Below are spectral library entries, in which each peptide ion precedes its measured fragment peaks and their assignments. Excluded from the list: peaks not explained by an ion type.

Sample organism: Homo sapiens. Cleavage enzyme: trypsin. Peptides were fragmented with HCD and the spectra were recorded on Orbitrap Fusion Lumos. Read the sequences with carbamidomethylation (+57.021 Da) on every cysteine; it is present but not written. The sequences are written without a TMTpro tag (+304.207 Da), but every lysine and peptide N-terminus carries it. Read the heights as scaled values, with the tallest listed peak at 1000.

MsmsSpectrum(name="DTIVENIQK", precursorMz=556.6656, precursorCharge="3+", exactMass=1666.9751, ions=[
    (200.139,87,"int(NI-CO)"),
    (201.123,30,"int(VE-CO)"),
    (226.082,115,"int(EN-H2O)"),
    (226.164,20,"y1++"),
    (228.134,17,"int(NI)"),
    (229.118,97,"int(VE)"),
    (242.150,18,"int(IQ)"),
    (244.093,73,"int(EN)"),
    (281.680,92,"y2-NH3++"),
    (290.193,28,"y2++"),
    (305.214,75,"cleaved tag"),
    (339.166,26,"int(ENI-H2O)"),
    (343.161,53,"int(VEN)"),
    (357.177,19,"int(ENI)"),
    (420.241,104,"b1"),
    (451.320,610,"y1"),
    (493.294,23,"a2"),
    (503.278,38,"b2-H2O"),
    (521.289,376,"b2"),
    (561.368,105,"y2-H2O"),
    (562.352,297,"y2-NH3"),
    (579.379,634,"y2"),
    (606.378,130,"a3"),
    (616.363,66,"b3-H2O"),
    (634.373,1000,"b3"),
    (692.462,100,"y3"),
    (705.447,48,"a4"),
    (733.441,540,"b4"),
    (789.478,21,"y4-NH3"),
    (806.505,51,"y4"),
    (834.489,25,"precursor++"),
    (862.483,404,"b5"),
    (918.521,37,"y5-NH3"),
    (935.547,26,"y5"),
    (948.531,57,"a6"),
    (959.503,22,"b6-NH3"),
    (976.526,403,"b6"),
    (1089.609,19,"b7")
])
Posterior probability: 99%

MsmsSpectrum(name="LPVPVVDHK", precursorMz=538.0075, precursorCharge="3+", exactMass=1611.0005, ions=[
    (110.071,135,"imm. H"),
    (169.133,147,"int(PV-CO)"),
    (197.128,125,"int(PV)"),
    (225.098,23,"int(DH-CO)"),
    (253.093,35,"int(DH)"),
    (294.693,312,"y2++"),
    (296.197,37,"int(VPV)"),
    (305.214,118,"cleaved tag"),
    (343.201,21,"y3-H2O++"),
    (352.206,132,"y3++"),
    (390.304,81,"a1"),
    (392.735,40,"y4-H2O++"),
    (401.741,136,"y4++"),
    (411.224,97,"int(PVVD)"),
    (418.299,722,"b1"),
    (451.275,26,"y5++"),
    (451.320,475,"y1"),
    (490.796,30,"y6-H2O++"),
    (499.802,273,"y6++"),
    (515.351,58,"b2"),
    (532.004,35,"precursor-H2O+++"),
    (548.283,29,"int(PVVDH)"),
    (581.352,25,"b8++"),
    (586.425,117,"a3"),
    (588.379,297,"y2"),
    (597.862,68,"y8++"),
    (614.420,1000,"b3"),
    (703.406,278,"y3"),
    (782.545,39,"a5"),
    (802.474,170,"y4"),
    (810.541,149,"b5"),
    (901.542,47,"y5"),
    (909.610,29,"b6"),
    (998.595,155,"y6"),
    (1024.636,87,"b7"),
    (1194.716,64,"y8")
])
Posterior probability: 99%

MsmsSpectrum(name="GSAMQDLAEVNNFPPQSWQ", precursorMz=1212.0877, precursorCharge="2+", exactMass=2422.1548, ions=[
    (147.076,59,"y1"),
    (159.092,36,"imm. W"),
    (226.118,56,"int(PQ)"),
    (295.140,22,"int(PQS-H2O)"),
    (313.150,31,"int(PQS)"),
    (316.129,30,"y2-NH3"),
    (323.171,174,"int(PPQ)"),
    (333.156,39,"y2"),
    (362.236,30,"b1"),
    (410.203,141,"int(PPQS)"),
    (520.305,81,"b3"),
    (596.282,48,"int(PPQSW)"),
    (645.299,133,"y5"),
    (651.346,80,"b4"),
    (724.341,57,"y6-H2O"),
    (725.327,42,"y6-NH3"),
    (742.351,1000,"y6"),
    (779.404,84,"b5"),
    (889.418,38,"y7"),
    (894.431,308,"b6"),
    (979.521,26,"a7"),
    (1007.515,224,"b7"),
    (1078.551,232,"b8"),
    (1179.602,37,"a9"),
    (1207.593,329,"b9"),
    (1278.662,27,"a10"),
    (1306.662,198,"b10"),
    (1420.704,64,"b11"),
    (1506.754,24,"a12"),
    (1516.728,25,"b12-H2O"),
    (1534.750,126,"b12"),
    (1653.817,67,"a13"),
    (1664.787,30,"b13-NH3"),
    (1681.815,124,"b13")
])
Posterior probability: 99%

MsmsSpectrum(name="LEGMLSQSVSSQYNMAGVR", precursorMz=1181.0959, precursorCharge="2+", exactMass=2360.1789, ions=[
    (175.119,441,"y1"),
    (305.214,365,"cleaved tag"),
    (331.209,186,"y3"),
    (390.303,435,"a1"),
    (402.245,198,"y4"),
    (418.298,1000,"b1"),
    (519.345,145,"a2"),
    (533.286,136,"y5"),
    (547.341,670,"b2"),
    (604.362,521,"b3"),
    (647.328,120,"y6"),
    (707.408,246,"a4"),
    (735.402,780,"b4"),
    (810.391,176,"y7"),
    (848.486,509,"b5"),
    (935.517,289,"b6"),
    (938.448,123,"y8"),
    (1025.481,205,"y9"),
    (1045.563,102,"b7-H2O"),
    (1063.576,183,"b7"),
    (1112.512,516,"y10"),
    (1113.515,518,"y10 iso1"),
    (1150.607,205,"b8"),
    (1172.588,388,"precursor-NH3++"),
    (1211.581,213,"y11"),
    (1231.666,165,"b9-H2O"),
    (1249.679,158,"b9"),
    (1298.613,463,"y12"),
    (1336.705,109,"b10"),
    (1409.648,127,"y13-NH3"),
    (1426.670,253,"y13"),
    (1427.674,360,"y13 iso1"),
    (1496.684,91,"y14-NH3"),
    (1513.701,615,"y14"),
    (1514.707,971,"y14 iso1"),
    (1626.789,284,"y15"),
    (1627.787,432,"y15 iso1"),
    (1757.840,85,"y16"),
    (1814.847,424,"y17"),
    (1815.848,823,"y17 iso1"),
    (1943.886,211,"y18")
])
Posterior probability: 99%